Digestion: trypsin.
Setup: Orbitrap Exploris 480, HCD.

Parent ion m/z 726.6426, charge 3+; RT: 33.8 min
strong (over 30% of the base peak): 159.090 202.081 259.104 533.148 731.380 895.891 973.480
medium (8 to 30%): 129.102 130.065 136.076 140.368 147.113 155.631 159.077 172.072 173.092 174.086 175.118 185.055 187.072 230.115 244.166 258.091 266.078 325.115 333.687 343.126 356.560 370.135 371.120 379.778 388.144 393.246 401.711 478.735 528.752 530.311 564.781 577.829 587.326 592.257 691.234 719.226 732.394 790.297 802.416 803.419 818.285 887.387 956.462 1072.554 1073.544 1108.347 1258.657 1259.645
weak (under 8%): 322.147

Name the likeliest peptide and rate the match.
SNGEPC(+57.02)C(+57.02)DWVGNAGSGHFVK
Reliability: 99%

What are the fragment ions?
* 129.102 = y1-H2O
* 147.113 = y1
* 159.077 = int(GE-CO)
* 159.090 = W immonium
* 172.072 = int(NG)
* 174.086 = a2
* 185.055 = b2-NH3
* 187.072 = int(GE)
* 202.081 = b2
* 258.091 = int(PC(+57.02))
* 259.104 = b3
* 370.135 = b4-H2O
* 371.120 = b4-NH3
* 388.144 = b4
* 393.246 = y3
* 401.711 = y8 2+
* 478.735 = y10-NH3 2+
* 530.311 = y4
* 533.148 = int(PC(+57.02)C(+57.02)D)
* 587.326 = y5
* 719.226 = int(PC(+57.02)C(+57.02)DW)
* 731.380 = y7
* 802.416 = y8
* 803.419 = y8 iso1
* 887.387 = y16-NH3 2+
* 895.891 = y16 2+
* 956.462 = y10-NH3
* 973.480 = y10
* 1072.554 = y11

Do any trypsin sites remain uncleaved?
Missed sites: 0.